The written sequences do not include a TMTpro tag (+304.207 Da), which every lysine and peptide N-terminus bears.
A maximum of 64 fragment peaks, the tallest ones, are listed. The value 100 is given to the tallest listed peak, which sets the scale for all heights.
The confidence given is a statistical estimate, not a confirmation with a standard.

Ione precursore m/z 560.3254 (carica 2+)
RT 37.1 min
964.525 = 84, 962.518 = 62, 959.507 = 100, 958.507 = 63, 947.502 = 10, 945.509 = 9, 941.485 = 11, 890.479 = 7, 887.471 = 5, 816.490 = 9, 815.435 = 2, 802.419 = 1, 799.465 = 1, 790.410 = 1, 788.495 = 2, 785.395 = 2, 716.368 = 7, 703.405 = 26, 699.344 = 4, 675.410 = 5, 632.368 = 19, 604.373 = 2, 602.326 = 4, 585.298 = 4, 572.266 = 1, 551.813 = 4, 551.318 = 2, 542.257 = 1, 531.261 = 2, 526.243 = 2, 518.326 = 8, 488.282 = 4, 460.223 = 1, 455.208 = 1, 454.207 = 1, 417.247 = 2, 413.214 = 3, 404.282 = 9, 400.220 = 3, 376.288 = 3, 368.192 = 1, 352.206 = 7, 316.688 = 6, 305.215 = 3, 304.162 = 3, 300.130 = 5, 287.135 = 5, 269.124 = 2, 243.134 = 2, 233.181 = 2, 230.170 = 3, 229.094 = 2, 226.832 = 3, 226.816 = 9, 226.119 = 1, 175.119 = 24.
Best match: VNNAIER
Confidence: confident
Mods: only the fixed ones
Calculated monoisotopic mass: 1118.6369 Da
Mass error: -0.5 ppm
Explained intensity: 28%
Bond coverage: 6 of 6
Protein match: AMP-ligase (Bd3151, Q6MIK4)
Position in protein: 691-697
Species: Bdellovibrio bacteriovorus
Fragment matches: 175.119 y1 | 304.162 y2 | 417.247 y3 | 488.282 y4 | 602.326 y5 | 716.368 y6 | 404.282 b1 | 518.326 b2 | 632.368 b3 | 703.405 b4 | 816.490 b5 | 287.135 y2-NH3 | 400.220 y3-NH3 | 585.298 y5-NH3 | 699.344 y6-NH3 | 799.465 b5-NH3 | 376.288 a1 | 604.373 a3 | 675.410 a4 | 788.495 a5 | 551.318 precursor-H2O++ | 551.813 precursor-NH3++ | 300.130 NNA internal | 413.214 NNAI internal | 305.215 cleaved tag

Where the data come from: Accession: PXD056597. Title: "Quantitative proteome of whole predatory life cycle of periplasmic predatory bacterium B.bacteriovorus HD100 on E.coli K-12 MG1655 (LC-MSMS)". Organism(s): Bdellovibrio bacteriovorus HD100. The sample: strain: HD100 and K-12 MG1655; material: cell pellet; genotype: wild type; medium: Ca/HEPES buffer. The protease used was trypsin. Instrument: Orbitrap Fusion Lumos.